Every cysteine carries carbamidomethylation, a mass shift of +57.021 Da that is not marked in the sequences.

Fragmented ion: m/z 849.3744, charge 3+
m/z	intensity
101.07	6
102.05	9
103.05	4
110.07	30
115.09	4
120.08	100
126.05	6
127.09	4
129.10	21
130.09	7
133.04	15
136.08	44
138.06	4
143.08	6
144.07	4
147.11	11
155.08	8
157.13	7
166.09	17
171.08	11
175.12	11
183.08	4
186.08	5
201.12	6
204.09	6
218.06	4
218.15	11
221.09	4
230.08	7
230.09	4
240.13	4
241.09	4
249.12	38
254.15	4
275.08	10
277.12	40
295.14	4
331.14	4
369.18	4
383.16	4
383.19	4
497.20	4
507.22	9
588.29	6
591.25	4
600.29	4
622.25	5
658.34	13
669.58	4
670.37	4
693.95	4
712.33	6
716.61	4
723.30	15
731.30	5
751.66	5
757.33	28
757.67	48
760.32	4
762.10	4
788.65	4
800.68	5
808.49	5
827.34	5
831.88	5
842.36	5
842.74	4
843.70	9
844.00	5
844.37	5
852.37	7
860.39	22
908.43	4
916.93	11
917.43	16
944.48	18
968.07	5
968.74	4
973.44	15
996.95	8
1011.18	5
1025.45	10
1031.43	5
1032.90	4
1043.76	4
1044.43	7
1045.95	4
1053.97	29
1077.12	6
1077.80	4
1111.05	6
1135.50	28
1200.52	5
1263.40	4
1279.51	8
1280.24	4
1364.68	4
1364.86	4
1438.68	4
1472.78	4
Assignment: FEYGGCLGNSNNFLHLTDCEAK
Est. probability: 0.99
PTMs: only the fixed ones; Formula: C109H160N30O37S2; Precursor error: +0.5 ppm; Share of listed intensity explained: 63%; Backbone bonds with an ion: 13 of 21; Source protein: Papilin (Bma-mig-6, A0A4E9FM26); Organism: Brugia malayi; Order not fixed by the main ion series: F1-E2, N9-L14, H15-L16, C19-E20
Peak annotations:
| m/z | ion |
|---|---|
| 102.05 | imm(E) |
| 110.07 | imm(H) |
| 120.08 | imm(F) |
| 129.10 | y1-H2O |
| 130.09 | y1-NH3 |
| 133.04 | imm(C(cam)) |
| 136.08 | imm(Y) |
| 147.11 | y1 |
| 201.12 | y2-NH3 |
| 218.06 | internal GC |
| 218.15 | y2 |
| 221.09 | internal YG |
| 249.12 | a2 |
| 275.08 | internal GGC |
| 277.12 | b2 |
| 331.14 | internal GCL |
| 497.20 | b4 |
| 507.22 | y4 |
| 622.25 | y5 |
| 723.30 | y6 |
| 757.33 | y20(3+) |
| 757.67 | y20(3+) isotope |
| 827.34 | b7 |
| 831.88 | y14(2+) |
| 843.70 | prec-NH3(3+) |
| 860.39 | y15(2+) |
| 916.93 | y16(2+) |
| 917.43 | y16(2+) isotope |
| 973.44 | y8 |
| 996.95 | y17(2+) |
| 1025.45 | y18(2+) |
| 1053.97 | y19(2+) |
| 1135.50 | y20(2+) |

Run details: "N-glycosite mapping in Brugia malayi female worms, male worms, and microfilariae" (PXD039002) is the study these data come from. Biological source: Brugia malayi. Sample conditions: material: whole worms; time: adult male; treatment: PNGase F deglycosylation in 18O water; extract: total tryptic peptides (no enrichment). Proteolysis: trypsin. Run on Q Exactive.